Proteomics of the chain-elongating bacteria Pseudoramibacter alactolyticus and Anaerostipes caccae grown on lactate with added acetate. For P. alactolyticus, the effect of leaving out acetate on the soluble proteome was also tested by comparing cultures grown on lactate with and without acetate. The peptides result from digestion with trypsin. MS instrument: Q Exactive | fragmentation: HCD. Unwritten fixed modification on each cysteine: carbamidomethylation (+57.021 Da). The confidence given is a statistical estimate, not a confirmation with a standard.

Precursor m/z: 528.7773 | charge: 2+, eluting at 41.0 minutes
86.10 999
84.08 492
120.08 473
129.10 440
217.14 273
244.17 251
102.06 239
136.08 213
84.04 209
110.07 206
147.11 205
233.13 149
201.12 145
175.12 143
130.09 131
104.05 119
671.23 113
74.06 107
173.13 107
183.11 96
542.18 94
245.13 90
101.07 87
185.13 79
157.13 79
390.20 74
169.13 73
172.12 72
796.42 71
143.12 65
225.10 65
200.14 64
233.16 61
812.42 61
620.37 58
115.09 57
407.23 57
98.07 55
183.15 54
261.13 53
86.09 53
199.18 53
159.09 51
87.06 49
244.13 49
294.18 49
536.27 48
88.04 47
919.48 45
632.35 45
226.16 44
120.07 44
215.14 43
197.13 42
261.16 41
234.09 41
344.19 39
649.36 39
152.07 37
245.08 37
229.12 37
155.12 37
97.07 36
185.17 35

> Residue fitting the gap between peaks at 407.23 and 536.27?
Taking the difference yields 129.04, in agreement with glutamate (E), residue mass 129.04.

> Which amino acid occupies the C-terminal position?
Lysine, i.e. K.

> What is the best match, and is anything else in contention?
* M(+15.99)LFIEYPK [0.99]

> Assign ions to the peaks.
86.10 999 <imm. L/I>
84.08 492 <imm. K-NH3>
120.08 473 <imm. F>
129.10 440 <y1-H2O+>
217.14 273 <?>
244.17 251 <y2+>
102.06 239 <imm. E>
136.08 213 <imm. Y>
84.04 209 <imm. E-H2O>
110.07 206 <?>
147.11 205 <y1+>
233.13 149 <a2+>
201.12 145 <?>
175.12 143 <?>
130.09 131 <y1-NH3+>
104.05 119 <imm. M>
671.23 113 <?>
74.06 107 <?>
173.13 107 <?>
183.11 96 <?>
542.18 94 <?>
245.13 90 <?>
101.07 87 <?>
185.13 79 <?>
157.13 79 <?>
390.20 74 <y3-NH3+>
169.13 73 <?>
172.12 72 <?>
796.42 71 <y6+>
143.12 65 <?>
225.10 65 <?>
200.14 64 <?>
233.16 61 <?>
812.42 61 <?>
620.37 58 <?>
115.09 57 <?>
407.23 57 <y3+>
98.07 55 <?>
183.15 54 <?>
261.13 53 <b2+>
86.09 53 <?>
199.18 53 <?>
159.09 51 <?>
87.06 49 <?>
244.13 49 <?>
294.18 49 <?>
536.27 48 <y4+>
88.04 47 <?>
919.48 45 <?>
632.35 45 <?>
226.16 44 <y2-H2O+>
120.07 44 <?>
215.14 43 <?>
197.13 42 <b2-CH4SO+>
261.16 41 <?>
234.09 41 <?>
344.19 39 <b3-CH4SO+>
649.36 39 <y5+>
152.07 37 <?>
245.08 37 <?>
229.12 37 <?>
155.12 37 <?>
97.07 36 <?>
185.17 35 <?>

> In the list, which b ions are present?
b2.